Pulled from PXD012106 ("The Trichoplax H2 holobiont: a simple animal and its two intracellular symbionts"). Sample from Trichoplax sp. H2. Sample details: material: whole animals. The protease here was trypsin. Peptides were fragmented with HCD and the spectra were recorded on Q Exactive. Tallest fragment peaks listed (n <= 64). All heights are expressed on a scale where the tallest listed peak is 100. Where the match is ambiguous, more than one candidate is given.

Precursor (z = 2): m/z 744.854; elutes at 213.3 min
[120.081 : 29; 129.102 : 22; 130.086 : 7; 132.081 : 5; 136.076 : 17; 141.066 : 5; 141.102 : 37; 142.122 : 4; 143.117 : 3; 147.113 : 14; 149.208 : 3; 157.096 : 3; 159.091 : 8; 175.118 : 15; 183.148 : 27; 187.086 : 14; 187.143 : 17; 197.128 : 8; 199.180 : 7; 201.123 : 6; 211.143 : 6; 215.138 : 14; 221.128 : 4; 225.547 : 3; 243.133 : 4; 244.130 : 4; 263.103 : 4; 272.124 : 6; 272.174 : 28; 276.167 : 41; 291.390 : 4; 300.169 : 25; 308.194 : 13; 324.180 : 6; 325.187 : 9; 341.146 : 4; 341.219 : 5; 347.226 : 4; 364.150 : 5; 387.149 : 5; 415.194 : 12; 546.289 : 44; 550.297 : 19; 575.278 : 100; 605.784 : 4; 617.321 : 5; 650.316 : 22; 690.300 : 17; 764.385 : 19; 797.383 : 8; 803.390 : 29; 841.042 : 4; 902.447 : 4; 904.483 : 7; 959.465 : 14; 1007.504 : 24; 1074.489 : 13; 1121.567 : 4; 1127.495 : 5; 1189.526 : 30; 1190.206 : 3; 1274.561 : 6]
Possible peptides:
1) LWDDGVIDPSDTR | 99%
Calculated mass: 1487.6892 Da
Share of listed intensity explained: 45%
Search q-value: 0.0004
Neutral mass: 1487.693 Da
Peaks accounted for:
[120.081 : 29 "unknown"; 129.102 : 22 "internal GV-CO"; 130.086 : 7 "unknown"; 132.081 : 5 "unknown"; 136.076 : 17 "unknown"; 141.066 : 5 "unknown"; 141.102 : 37 "unknown"; 142.122 : 4 "unknown"; 143.117 : 3 "unknown"; 147.113 : 14 "unknown"; 149.208 : 3 "unknown"; 157.096 : 3 "internal GV"; 159.091 : 8 "immonium W"; 175.118 : 15 "y1+"; 183.148 : 27 "unknown"; 187.086 : 14 "unknown"; 187.143 : 17 "unknown"; 197.128 : 8 "unknown"; 199.180 : 7 "unknown"; 201.123 : 6 "unknown"; 211.143 : 6 "unknown"; 215.138 : 14 "unknown"; 221.128 : 4 "unknown"; 225.547 : 3 "unknown"; 243.133 : 4 "unknown"; 244.130 : 4 "unknown"; 263.103 : 4 "unknown"; 272.124 : 6 "internal DGV"; 272.174 : 28 "a2+"; 276.167 : 41 "y2+"; 291.390 : 4 "unknown"; 300.169 : 25 "b2+"; 308.194 : 13 "unknown"; 324.180 : 6 "unknown"; 325.187 : 9 "unknown"; 341.146 : 4 "unknown"; 341.219 : 5 "unknown"; 347.226 : 4 "unknown"; 364.150 : 5 "unknown"; 387.149 : 5 "internal DDGV"; 415.194 : 12 "b3+"; 546.289 : 44 "unknown"; 550.297 : 19 "unknown"; 575.278 : 100 "y5+"; 605.784 : 4 "unknown"; 617.321 : 5 "unknown"; 650.316 : 22 "unknown"; 690.300 : 17 "y6+"; 764.385 : 19 "unknown"; 797.383 : 8 "unknown"; 803.390 : 29 "y7+"; 841.042 : 4 "unknown"; 902.447 : 4 "y8+"; 904.483 : 7 "unknown"; 959.465 : 14 "y9+"; 1007.504 : 24 "unknown"; 1074.489 : 13 "y10+"; 1121.567 : 4 "unknown"; 1127.495 : 5 "unknown"; 1189.526 : 30 "y11+"; 1190.206 : 3 "unknown"; 1274.561 : 6 "unknown"]